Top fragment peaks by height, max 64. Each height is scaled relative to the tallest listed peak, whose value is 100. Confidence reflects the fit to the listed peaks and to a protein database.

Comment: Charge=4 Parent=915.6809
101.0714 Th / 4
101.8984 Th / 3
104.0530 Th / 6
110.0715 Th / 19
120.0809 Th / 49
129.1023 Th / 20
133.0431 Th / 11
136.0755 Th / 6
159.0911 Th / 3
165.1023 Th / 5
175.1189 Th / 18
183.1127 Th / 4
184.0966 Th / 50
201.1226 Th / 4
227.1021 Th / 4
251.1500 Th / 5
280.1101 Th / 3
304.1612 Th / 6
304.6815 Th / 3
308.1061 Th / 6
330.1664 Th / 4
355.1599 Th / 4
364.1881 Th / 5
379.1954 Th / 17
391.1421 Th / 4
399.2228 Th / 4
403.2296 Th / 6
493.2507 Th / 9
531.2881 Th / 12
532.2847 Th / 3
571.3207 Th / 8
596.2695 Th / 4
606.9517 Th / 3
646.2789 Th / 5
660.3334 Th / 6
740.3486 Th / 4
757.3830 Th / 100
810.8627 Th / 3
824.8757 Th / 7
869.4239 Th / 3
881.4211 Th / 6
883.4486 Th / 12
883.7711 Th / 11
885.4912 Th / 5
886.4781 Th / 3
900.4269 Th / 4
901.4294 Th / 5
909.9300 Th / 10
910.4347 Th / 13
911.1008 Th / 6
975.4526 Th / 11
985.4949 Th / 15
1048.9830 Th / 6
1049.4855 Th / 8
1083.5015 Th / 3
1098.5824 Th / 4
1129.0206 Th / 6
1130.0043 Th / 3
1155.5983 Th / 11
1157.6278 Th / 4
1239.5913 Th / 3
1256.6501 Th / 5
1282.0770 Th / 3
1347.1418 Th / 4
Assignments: 175.1189 [y1 +R], 304.1612 [y2 +E], 403.2296 [y3 +V], 531.2881 [y4 +Q], 660.3334 [y5 +E], 757.3830 [y6 +P], 379.1954 [y6++], 985.4949 [y7 +K(succ)], 493.2507 [y7++], 1098.5824 [y8 +L], 1155.5983 [y9 +G], 1256.6501 [y10 +T], 869.4239 [y21+++], 596.2695 [b10++], 824.8757 [b14++], 881.4211 [b15++ +I], 909.9300 [b16++ +G], 606.9517 [b16+++], 975.4526 [b17++ +M], 1048.9830 [b18++ +F], 227.1021 [internal PE], 251.1500 [internal HI], 280.1101 [internal FC(cam)-CO], 308.1061 [internal FC(cam)], 330.1664 [internal ITD], 355.1599 [internal PEQ], 399.2228 [internal GLK(succ)], 101.0714 [immonium Q], 104.0530 [immonium M], 110.0715 [immonium H], 120.0809 [immonium F], 133.0431 [immonium C(cam)], 159.0911 [immonium W], 910.4347 [b16++ isotope], 1049.4855 [b18++ isotope]
Best match: KEGSSHNWQHITDQIGMFC(cam)FTGLK(succ)PEQVER
Confidence in the match: 0.99
Modified residues: carbamidomethylation on C19 and succinylation on K24; Molecular formula: C159H239N45O51S2; Error: +0.3 ppm; Explained intensity: 67%; Source protein: Aspartate aminotransferase, mitochondrial (Got2, P05202); Position in protein: 364-393; Precursor neutral mass: 3658.694 Da

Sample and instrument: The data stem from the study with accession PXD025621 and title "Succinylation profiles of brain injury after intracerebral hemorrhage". The sample comes from Mus musculus. Conditions of this sample: strain: C57BL/6; material: brain tissue; treatment: sham (saline injection); time: 3 days after surgery; extract: succinyllysine-enriched peptides. enzyme=trypsin. Which instrument and fragmentation? Q Exactive HF and HCD.